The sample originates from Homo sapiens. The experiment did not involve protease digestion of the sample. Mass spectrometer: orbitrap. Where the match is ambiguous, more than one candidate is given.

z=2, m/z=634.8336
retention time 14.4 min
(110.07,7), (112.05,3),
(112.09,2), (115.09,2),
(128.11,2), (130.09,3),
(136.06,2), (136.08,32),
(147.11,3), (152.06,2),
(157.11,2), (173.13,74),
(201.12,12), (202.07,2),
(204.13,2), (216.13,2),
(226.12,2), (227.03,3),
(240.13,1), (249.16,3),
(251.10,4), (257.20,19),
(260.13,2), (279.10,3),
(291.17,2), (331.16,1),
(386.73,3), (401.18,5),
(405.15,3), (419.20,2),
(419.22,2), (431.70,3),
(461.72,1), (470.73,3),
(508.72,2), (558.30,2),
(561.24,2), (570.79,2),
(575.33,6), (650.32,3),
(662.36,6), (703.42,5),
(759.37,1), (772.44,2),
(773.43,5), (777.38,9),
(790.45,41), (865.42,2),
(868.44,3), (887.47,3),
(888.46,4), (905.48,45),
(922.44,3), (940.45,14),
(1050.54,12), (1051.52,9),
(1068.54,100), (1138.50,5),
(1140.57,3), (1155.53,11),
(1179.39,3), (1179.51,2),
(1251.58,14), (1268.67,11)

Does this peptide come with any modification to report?
The answer is no.

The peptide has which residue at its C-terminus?
Lysine (K).

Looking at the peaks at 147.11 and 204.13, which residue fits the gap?
The gap is 57.02, which matches glycine (G), residue mass 57.02.

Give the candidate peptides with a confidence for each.
SIYDSKRQSGK (0.99)

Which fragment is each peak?
1068.54	y9
173.13	a2
905.48	y8
790.45	y7
136.08	imm(Y)
201.12	b2
1050.54	y9-H2O
1051.52	y9-NH3
575.33	y5
703.42	y6
773.43	y7-NH3
888.46	y8-NH3
251.10	int YD-CO
130.09	y1-NH3
887.47	y8-H2O
147.11	y1
279.10	int YD
386.73	y7-H2O++
558.30	y5-NH3
204.13	y2
291.17	y3
216.13	int SK
112.09	imm(R-NH3)
419.22	y4
772.44	y7-H2O
331.16	int DSK

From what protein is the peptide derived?
Double-stranded RNA-specific adenosine deaminase (ADAR, P55265), residues 1110 to 1120.

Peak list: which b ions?
b2.

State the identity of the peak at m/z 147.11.
Ion y1 is the peak at m/z 147.11: the last residue (K), charge 1+.

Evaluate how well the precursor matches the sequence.
Using the theoretical m/z of 634.8333, one obtains an error of +0.5 ppm.